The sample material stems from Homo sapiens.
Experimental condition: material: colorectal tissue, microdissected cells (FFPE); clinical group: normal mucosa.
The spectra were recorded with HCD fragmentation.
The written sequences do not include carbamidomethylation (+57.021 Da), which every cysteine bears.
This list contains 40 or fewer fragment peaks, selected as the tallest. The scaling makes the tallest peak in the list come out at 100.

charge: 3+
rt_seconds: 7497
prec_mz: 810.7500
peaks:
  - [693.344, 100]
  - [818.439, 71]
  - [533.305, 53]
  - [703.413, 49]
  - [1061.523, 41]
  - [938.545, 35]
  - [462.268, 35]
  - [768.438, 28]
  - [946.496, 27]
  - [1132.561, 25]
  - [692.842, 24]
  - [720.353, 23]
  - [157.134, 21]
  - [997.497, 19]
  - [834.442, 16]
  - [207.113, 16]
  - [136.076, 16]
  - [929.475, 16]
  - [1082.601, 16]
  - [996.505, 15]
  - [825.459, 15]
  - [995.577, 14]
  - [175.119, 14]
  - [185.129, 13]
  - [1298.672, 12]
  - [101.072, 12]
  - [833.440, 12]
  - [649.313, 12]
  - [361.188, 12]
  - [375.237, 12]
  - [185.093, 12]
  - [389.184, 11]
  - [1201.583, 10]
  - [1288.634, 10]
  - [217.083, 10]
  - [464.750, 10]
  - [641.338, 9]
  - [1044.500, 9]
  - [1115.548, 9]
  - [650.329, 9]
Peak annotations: 175.119 [y1]; 375.237 [y3]; 462.268 [y4]; 533.305 [y5]; 703.413 [y7]; 818.439 [y8]; 946.496 [y9]; 1061.523 [y10]; 1132.561 [y11]; 185.129 [b2]; 768.438 [b7]; 825.459 [b8]; 938.545 [b9]; 1082.601 [b11]; 1298.672 [b13]; 929.475 [y9-NH3]; 464.750 [y9-H2O²⁺]; 1044.500 [y10-NH3]; 157.134 [a2]; 217.083 [int(SE)]; 101.072 [imm Q]
ID: ALQGRLEGLGSSEADQDGLASTVR
Assignment confidence: firm
Runners-up: none
Modified residues: none
Precursor error: +5.6 ppm
Matched intensity: 60%
Protein: Cytoskeleton-associated protein 4 (CKAP4, Q07065)
Position in protein: 450-473
Protein's organism: Homo sapiens